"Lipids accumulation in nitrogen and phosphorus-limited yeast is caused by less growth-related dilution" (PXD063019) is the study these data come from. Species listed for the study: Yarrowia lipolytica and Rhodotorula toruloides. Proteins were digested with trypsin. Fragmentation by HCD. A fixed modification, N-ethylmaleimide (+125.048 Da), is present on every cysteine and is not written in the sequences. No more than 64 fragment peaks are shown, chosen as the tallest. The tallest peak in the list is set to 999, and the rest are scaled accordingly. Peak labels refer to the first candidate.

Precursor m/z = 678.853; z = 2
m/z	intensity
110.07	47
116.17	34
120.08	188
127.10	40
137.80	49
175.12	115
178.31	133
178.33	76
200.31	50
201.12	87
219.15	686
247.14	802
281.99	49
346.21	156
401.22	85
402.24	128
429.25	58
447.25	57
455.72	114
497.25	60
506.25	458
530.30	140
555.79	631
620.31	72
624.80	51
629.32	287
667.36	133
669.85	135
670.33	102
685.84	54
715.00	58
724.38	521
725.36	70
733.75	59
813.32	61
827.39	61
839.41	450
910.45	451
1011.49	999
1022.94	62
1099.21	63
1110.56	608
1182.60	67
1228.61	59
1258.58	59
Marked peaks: 175.12: y1 | 402.24: y3 | 530.30: y4 | 667.36: y5 | 724.38: y6 | 839.41: y7 | 910.45: y8 | 455.72: y8 2+ | 1011.49: y9 | 506.25: y9 2+ | 1110.56: y10 | 555.79: y10 2+ | 629.32: y11 2+ | 247.14: b2 | 346.21: b3 | 447.25: b4 | 827.39: b8 | 1182.60: b11 | 497.25: y9-H2O 2+ | 620.31: y11-H2O 2+ | 429.25: b4-H2O | 219.15: a2 | 669.85: precursor-H2O 2+ | 670.33: precursor-NH3 2+ | 201.12: int. VT | 110.07: H immonium | 120.08: F immonium
Peptide call: VFVTADGHQQVR (0.99)
PTMs: none | Elemental formula: C59H93N19O18 | Calculated mass: 1355.6946 Da | Matched intensity: 87% | Bonds covered: 10 of 11 | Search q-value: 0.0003 | Precursor neutral mass: 1355.691 Da | Residues whose order the peaks leave open: Q10-V11